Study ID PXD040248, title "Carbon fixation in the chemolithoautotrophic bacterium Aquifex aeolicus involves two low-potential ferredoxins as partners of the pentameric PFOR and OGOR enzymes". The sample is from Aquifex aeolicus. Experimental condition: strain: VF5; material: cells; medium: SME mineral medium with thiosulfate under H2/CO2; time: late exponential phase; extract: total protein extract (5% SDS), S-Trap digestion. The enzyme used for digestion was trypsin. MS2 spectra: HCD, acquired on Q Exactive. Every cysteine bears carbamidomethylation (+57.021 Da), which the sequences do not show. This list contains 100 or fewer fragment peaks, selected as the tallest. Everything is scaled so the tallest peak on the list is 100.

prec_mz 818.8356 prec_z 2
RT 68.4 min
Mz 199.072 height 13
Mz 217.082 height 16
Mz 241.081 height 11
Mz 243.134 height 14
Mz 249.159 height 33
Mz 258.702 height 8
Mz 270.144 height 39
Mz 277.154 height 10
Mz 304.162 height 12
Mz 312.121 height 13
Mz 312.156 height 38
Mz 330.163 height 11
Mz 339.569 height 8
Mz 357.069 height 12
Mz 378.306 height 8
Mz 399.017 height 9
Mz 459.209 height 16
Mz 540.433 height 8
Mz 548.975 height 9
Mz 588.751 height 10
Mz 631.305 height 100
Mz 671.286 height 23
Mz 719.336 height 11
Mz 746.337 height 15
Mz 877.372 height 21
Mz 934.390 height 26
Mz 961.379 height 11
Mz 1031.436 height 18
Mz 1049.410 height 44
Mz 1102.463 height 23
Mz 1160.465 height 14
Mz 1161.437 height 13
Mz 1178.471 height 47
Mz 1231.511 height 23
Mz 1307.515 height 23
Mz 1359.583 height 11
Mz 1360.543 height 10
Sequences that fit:
1. DTLEEN(deam)GMDPETER, probability 0.99
PTMs: deamidation on N6 | Molecular formula: C64H101N17O31S | Precursor mass error: -0.2 ppm | Explained intensity: 58% | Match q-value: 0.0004 | Protein: 2Fe-2S ferredoxin-5 (fdx5, P59799) | Protein positions: 65-78 | Species: Aquifex aeolicus | Measured neutral mass: 1635.657 Da
Annotation: b2-H2O (199.07), b2 (217.08), internal-LE (243.13), y2 (304.16), b3-H2O (312.16), b3 (330.16), b4 (459.21), y5 (631.31), y6 (746.34), y7 (877.37), y8 (934.39), y9 (1049.41), y10-H2O (1160.47), y10-NH3 (1161.44), y10 (1178.47), y11 (1307.52)